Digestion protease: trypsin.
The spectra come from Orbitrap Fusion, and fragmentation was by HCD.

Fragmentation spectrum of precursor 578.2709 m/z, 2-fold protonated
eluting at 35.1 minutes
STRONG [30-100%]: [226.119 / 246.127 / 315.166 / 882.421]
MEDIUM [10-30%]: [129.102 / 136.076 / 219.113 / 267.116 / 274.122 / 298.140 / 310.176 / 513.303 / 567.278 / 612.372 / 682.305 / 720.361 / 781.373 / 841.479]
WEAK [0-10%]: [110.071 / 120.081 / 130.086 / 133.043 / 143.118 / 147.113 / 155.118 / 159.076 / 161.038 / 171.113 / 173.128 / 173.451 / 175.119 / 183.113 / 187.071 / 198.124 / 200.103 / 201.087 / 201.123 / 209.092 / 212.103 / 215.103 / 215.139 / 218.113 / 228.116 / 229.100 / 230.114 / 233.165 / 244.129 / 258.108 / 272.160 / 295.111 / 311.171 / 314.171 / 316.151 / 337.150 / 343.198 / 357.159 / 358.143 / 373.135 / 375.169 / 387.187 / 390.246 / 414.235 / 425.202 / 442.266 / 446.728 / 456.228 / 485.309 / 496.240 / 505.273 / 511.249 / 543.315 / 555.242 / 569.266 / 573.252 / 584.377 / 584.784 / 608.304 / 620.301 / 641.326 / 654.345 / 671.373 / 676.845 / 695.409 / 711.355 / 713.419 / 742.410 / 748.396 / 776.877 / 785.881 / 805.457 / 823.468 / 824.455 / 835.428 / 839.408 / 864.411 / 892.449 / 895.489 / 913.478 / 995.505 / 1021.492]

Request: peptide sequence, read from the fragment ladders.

At charge 2+, a precursor m/z of 578.2709 gives a neutral mass of 1154.527 Da.

y ions in order from the C-terminus, measured from water plus a proton (19.018):
y1 147.113: +128.095 = K
y2 310.176: +163.063 = Y
y3 425.202: +115.026 = D
y4 496.240: +71.038 = A
y5 567.278: +71.038 = A
y6 682.305: +115.027 = D
y7 781.373: +99.068 = V
y8 882.421: +101.048 = T
y9 995.505: +113.084 = L/I
MH+ exceeds the last y ion by 160.03, corresponding to C(+57.02)

In the b series, reading runs from the N-terminus and begins at a proton (1.007):
b2 274.122: +273.115 = possibly C(+57.02) + L/I, or S + W
b3 375.169: +101.047 = T

Peptide: C(+57.02)ITVDAADYK | calculated mass: 1154.528 Da. Telling L from I takes more than these masses.

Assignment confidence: 99%
Annotated peaks:
mz,ion
129.102,y1-H2O
130.086,y1-NH3
133.043,a1
136.076,Y immonium
147.113,y1
246.127,a2
258.108,internal DAA
274.122,b2
298.140,internal TVD-H2O
310.176,y2
316.151,internal TVD
357.159,b3-H2O
373.135,internal DAAD
375.169,b3
387.187,internal TVDA
425.202,y3
456.228,b4-H2O
496.240,y4
567.278,y5
569.266,prec-H2O(2+)
682.305,y6
781.373,y7
864.411,y8-H2O
882.421,y8
995.505,y9